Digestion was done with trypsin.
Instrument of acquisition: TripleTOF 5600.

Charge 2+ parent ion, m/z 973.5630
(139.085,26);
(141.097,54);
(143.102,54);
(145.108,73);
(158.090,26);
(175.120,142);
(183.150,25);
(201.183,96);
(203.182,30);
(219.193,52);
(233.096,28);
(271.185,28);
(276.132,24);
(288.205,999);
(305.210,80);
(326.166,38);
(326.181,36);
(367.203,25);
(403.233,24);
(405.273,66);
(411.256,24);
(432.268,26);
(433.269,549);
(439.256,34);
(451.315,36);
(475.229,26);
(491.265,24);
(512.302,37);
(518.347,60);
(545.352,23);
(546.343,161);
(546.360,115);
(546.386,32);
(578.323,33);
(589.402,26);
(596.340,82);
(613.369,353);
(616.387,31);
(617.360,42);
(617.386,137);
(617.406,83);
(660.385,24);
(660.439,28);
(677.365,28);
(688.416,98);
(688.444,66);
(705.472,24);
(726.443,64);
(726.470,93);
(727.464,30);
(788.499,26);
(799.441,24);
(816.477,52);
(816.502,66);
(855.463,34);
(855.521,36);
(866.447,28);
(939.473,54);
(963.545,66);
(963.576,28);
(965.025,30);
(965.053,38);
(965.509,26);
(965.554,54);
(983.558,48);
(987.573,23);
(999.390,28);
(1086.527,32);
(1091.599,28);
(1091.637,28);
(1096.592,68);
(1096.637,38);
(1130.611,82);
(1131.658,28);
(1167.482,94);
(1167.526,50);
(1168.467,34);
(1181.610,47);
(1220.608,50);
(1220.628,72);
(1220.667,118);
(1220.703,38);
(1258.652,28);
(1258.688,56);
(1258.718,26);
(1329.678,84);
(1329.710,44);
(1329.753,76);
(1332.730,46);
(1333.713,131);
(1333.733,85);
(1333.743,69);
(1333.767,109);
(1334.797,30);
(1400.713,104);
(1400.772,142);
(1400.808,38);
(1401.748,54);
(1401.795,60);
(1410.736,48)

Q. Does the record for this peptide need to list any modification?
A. Yes. What should be reported: an iTRAQ 8-plex tag on the N-terminus.

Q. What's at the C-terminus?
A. Arginine, i.e. R.

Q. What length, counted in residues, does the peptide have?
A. Peptide length = 14 residues.

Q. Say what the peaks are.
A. y1 +R = 175.120; y2 +L = 288.205; y3 +D = 403.233; y5 +PL = 613.369; y6 +I = 726.443; y8 +QE = 983.558; y9 +F = 1130.611; y10 +Q = 1258.688; y11 +A = 1329.710; y12 +A = 1400.772; b1 +(itraq8)-Q = 433.269; b2 +I = 546.360; b3 +A = 617.386; b4 +A = 688.416; b5 +Q = 816.477; b6 +F = 963.545; b7 +Q = 1091.599; b8 +E = 1220.667; b9 +I = 1333.743; y1-NH3 = 158.090; y5-NH3 = 596.340; y8-H2O = 965.554; a1 = 405.273; a3 = 589.402; a4 = 660.439; a5 = 788.499; precursor-NH3++ = 965.053; IPLD internal = 439.256; AQFQ internal = 475.229

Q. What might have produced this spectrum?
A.
1. (itraq8)-QIAAQFQEIPLDLR, confident, 99%

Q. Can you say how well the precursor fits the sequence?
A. The error is +9.0 ppm, given a calculated m/z of 973.5543.

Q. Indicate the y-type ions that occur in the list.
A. y1, y2, y3, y5, y6, y8, y9, y10, y11 and y12.